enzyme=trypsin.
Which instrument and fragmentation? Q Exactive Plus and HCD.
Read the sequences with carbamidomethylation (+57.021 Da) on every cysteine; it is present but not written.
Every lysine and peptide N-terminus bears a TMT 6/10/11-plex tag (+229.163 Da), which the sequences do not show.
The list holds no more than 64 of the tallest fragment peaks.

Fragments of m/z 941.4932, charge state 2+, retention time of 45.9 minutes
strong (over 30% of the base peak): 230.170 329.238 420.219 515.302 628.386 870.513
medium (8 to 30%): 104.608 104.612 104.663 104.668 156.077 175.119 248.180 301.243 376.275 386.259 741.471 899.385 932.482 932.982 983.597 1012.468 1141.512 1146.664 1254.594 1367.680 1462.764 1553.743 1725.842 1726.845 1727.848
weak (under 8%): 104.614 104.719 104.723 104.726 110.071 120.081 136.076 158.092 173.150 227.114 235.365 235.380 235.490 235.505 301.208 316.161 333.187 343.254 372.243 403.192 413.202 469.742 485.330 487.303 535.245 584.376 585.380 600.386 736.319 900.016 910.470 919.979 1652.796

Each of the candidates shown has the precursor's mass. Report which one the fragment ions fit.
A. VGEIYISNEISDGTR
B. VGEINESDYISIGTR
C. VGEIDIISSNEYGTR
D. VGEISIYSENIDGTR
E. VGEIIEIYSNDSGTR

Answer: E (VGEIIEIYSNDSGTR). Matching b and y ions: 10 for A, 9 for B, 9 for C, 9 for D and 20 for E.

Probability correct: 99%
Fragment ions: Imm-Y at 136.076, y1-NH3 at 158.092, y1 at 175.119, intact tag at 230.170, a1 at 301.243, y3-NH3 at 316.161, b1 at 329.238, y3 at 333.187, b2 at 386.259, y4-NH3 at 403.192, y4 at 420.219, a3 at 487.303, b3 at 515.302, y5 at 535.245, b4 at 628.386, y7 at 736.319, b5 at 741.471, b6 at 870.513, y8 at 899.385, precursor-H2O(2+) at 932.482, precursor-NH3(2+) at 932.982, b7 at 983.597, y9 at 1012.468, y10 at 1141.512, b8 at 1146.664, y11 at 1254.594, y12 at 1367.680, b11 at 1462.764, y14 at 1553.743